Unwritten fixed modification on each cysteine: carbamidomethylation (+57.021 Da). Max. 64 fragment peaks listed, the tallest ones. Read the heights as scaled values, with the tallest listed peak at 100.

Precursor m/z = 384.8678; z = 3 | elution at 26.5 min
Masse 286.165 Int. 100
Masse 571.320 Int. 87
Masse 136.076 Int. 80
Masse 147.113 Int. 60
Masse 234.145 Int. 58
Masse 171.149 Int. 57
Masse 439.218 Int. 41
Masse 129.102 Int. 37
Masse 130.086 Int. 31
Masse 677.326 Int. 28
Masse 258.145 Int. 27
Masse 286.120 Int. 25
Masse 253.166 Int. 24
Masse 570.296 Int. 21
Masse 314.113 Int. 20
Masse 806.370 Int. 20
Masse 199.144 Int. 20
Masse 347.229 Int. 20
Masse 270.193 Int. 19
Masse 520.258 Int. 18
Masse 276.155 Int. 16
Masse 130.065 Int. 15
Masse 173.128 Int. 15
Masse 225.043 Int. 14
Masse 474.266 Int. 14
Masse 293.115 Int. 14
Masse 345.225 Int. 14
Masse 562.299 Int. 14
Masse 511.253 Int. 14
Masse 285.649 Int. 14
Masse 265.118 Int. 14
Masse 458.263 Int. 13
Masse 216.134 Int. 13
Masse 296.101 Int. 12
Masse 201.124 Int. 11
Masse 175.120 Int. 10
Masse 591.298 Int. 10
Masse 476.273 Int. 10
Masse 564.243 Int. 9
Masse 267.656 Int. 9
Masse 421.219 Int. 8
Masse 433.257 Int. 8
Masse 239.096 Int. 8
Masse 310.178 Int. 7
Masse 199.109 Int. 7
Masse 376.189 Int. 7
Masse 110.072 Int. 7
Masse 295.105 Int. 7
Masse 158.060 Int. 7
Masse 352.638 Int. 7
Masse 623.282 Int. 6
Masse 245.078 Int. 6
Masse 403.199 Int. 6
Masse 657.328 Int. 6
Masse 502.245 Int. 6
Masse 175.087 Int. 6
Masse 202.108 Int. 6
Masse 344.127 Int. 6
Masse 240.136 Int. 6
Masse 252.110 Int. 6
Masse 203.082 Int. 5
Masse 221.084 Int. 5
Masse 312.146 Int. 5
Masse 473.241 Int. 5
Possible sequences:
#1 IRYEDEISK - 99%
Modified residues: none | Monoisotopic mass: 1151.5823 Da | Precursor error: -0.6 ppm | Intensity explained: 40% | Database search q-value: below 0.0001 | Protein: Keratin, type II cytoskeletal 80 (KRT80, Q6KB66) | Protein positions: 169-177 | Taxon: Homo sapiens | Observed mass: 1151.582 Da | Order taken from the database: none
Explained peaks:
* 136.08 = imm(Y)
* 147.11 = y(1)
* 234.15 = y(2)
* 129.10 = y(1)-18
* 130.09 = y(1)-17
* 677.33 = b(5)
* 253.17 = b(2)-17
* 806.37 = b(6)
* 347.23 = y(3)
* 270.19 = b(2)
* 520.26 = y(8)^2
* 562.30 = b(4)
* 511.25 = y(8)-18^2
* 458.26 = y(4)-18
* 216.13 = y(2)-18
* 591.30 = y(5)
* 476.27 = y(4)
* 564.24 = int. RYED
* 433.26 = b(3)

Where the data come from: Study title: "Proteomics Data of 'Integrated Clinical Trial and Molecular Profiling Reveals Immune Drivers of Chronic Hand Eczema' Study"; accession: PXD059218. The analysed material came from Homo sapiens. This study profiled chronic hand eczema patients and ran a placebo-controlled trial of dupilumab over 16 weeks. Shotgun proteomics was done on lesional skin biopsies at baseline and week 16, and on serum from patients and healthy donors. Sample conditions: material: skin. Enzyme: trypsin. Instrument: Orbitrap Exploris 480; fragmentation: HCD.